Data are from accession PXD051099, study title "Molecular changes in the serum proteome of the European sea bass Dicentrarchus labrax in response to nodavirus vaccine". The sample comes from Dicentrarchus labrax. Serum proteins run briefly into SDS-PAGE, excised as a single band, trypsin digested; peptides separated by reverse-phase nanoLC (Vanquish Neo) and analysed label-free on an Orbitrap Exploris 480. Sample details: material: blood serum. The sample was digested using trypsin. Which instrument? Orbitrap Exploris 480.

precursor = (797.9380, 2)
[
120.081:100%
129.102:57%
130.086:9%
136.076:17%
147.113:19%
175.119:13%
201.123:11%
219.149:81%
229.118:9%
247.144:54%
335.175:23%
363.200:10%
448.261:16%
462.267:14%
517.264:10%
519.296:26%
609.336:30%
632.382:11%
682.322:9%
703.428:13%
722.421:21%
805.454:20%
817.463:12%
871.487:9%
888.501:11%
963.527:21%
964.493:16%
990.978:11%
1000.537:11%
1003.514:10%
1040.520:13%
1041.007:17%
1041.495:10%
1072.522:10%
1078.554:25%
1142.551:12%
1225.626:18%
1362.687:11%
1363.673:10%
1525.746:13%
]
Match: [-17.0265]-QLLEKELQLSGPEK - 0.90
Modifications: cyclisation to pyroglutamate on the N-terminus; Molecular formula: C71H119N17O24; Monoisotopic mass: 1593.8614 Da; Precursor error: +0.0 ppm; Bonds covered: 4 of 13; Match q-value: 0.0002; Protein: Inter-alpha-trypsin inhibitor heavy chain 3b, tandem duplicate 1 (LOC127372346, A0A8P4KPX1)
Labelled peaks:
[
120.081:100% (?)
129.102:57% (y1-H2O)
130.086:9% (y1-NH3)
136.076:17% (?)
147.113:19% (y1)
175.119:13% (?)
201.123:11% (?)
219.149:81% (?)
229.118:9% (?)
247.144:54% (?)
335.175:23% (?)
363.200:10% (?)
448.261:16% (?)
462.267:14% (?)
517.264:10% (y5)
519.296:26% (?)
609.336:30% (?)
632.382:11% (?)
682.322:9% (?)
703.428:13% (?)
722.421:21% (?)
805.454:20% (?)
817.463:12% (?)
871.487:9% (y8)
888.501:11% (?)
963.527:21% (?)
964.493:16% (?)
990.978:11% (?)
1000.537:11% (y9)
1003.514:10% (?)
1040.520:13% (?)
1041.007:17% (?)
1041.495:10% (?)
1072.522:10% (?)
1078.554:25% (?)
1142.551:12% (?)
1225.626:18% (?)
1362.687:11% (?)
1363.673:10% (?)
1525.746:13% (?)
]
Another precursor seems to contribute: VFVGNHFYHFDSAM[+15.9949]LFVTSR/3 at m/z 797.38, with 175.119 y1, 247.144 b2, 363.200 y3, 462.267 y4, 609.336 y5, 722.421 y6, 1142.551 y10